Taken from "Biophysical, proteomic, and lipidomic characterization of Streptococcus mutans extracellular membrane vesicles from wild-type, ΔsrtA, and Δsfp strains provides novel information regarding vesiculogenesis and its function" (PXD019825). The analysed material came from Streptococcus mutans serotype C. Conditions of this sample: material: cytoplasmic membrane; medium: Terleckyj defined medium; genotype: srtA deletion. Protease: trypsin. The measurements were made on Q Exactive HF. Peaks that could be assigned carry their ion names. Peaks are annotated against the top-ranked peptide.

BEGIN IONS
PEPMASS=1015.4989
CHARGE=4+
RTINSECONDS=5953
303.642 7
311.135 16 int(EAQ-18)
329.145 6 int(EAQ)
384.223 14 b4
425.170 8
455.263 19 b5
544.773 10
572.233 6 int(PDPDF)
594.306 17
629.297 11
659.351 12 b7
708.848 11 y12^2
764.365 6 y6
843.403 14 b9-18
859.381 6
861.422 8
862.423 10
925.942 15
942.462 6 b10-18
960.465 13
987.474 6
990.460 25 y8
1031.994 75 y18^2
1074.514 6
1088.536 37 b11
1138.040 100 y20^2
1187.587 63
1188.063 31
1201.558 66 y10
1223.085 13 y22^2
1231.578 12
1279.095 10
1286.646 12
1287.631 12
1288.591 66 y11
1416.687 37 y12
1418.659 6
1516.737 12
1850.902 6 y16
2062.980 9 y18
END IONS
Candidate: ALAQAGFDSVQVVEAQAVPDPDFSTVKSPNPENQEAFR, fairly high
Mods: none; Elemental formula: C178H272N48O61; Share of listed intensity explained: 66%; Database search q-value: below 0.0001; From protein: Phosphoglucomutase (IGS65_002860, A0AAX1K4R5); Organism: Streptococcus mutans; Neutral mass: 4057.966 Da